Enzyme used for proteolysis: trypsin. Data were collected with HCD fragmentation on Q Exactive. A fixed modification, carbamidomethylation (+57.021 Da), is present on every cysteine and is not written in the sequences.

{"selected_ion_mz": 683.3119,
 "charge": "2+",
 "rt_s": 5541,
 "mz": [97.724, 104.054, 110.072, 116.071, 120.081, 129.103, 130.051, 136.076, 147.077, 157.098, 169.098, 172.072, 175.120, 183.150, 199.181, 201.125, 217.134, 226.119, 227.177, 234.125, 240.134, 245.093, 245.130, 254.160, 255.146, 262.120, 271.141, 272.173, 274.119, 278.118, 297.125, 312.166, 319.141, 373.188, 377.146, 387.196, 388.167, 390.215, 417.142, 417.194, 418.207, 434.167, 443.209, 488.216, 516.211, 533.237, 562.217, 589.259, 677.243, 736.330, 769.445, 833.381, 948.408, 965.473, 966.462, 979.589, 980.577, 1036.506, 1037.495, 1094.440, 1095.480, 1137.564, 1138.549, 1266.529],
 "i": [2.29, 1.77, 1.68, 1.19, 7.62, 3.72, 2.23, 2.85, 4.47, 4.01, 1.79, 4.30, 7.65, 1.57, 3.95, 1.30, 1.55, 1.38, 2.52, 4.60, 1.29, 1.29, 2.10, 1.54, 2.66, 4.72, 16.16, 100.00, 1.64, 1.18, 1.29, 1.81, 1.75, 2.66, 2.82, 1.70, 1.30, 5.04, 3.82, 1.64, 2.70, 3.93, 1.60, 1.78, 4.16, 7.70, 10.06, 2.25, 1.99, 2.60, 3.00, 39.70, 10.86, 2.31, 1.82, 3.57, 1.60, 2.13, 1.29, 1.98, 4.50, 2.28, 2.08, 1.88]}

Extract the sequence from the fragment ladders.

Precursor at m/z 683.3119 and 2+, hence neutral mass 1364.609 Da.

Reading the y ions from the C-terminus, with water plus a proton (19.018) as the start:
y1 175.120: +156.102 = R
y2 272.173: +97.053 = P
y3 387.196: +115.023 = D
y5 589.259: +202.063 = possibly A + M, or D + S (order not shown)
y6 736.330: +147.071 = F
y7 833.381: +97.051 = P
y8 948.408: +115.027 = D
y9 1095.480: +147.072 = F
From the last y ion to the whole peptide (MH+): 270.14 = possibly N + R (order not shown)

The b series goes from the N-terminus, and its starting value is a proton (1.007):
b? 157.098: +156.091 = possibly R, or G + V (order not shown)
b? 271.141: +114.043 = N
b? 418.207: +147.066 = F
b? 533.237: +115.030 = D
b? 1094.440: +561.203 = a gap, left open
MH+ - H2O - last b ion: 253.17 = possibly P + R (order not shown)

These steps get as far as [gap 156.091]NFDPF[gap 202.063]DPR, leaving the gaps open.

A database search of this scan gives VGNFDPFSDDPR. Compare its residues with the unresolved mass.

The gap of 156.091 is VG, calculated 156.090.
The gap of 202.063 is SD, calculated 202.059.
The peptide's calculated mass is 1364.600 Da.

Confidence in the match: very high
Fragment ions: 272.173 y2, 833.381 y7, 271.141 b3, 948.408 y8, 562.217 internal PFSDD, 533.237 b5, 175.120 y1, 120.081 F immonium, 390.215 a4, 262.120 internal NF, 234.125 internal NF-CO, 1095.480 y9, 172.072 internal GN, 516.211 b5-NH3, 157.098 b2, 434.167 internal GNFD, 129.103 a2, 377.146 internal NFD, 418.207 b4, 255.146 y2-NH3, 736.330 y6, 589.259 y5, 245.130 internal PF, 1094.440 b10, 319.141 internal GNF, 387.196 y3, 417.194 y7^2+, 217.134 internal PF-CO, 254.160 y2-H2O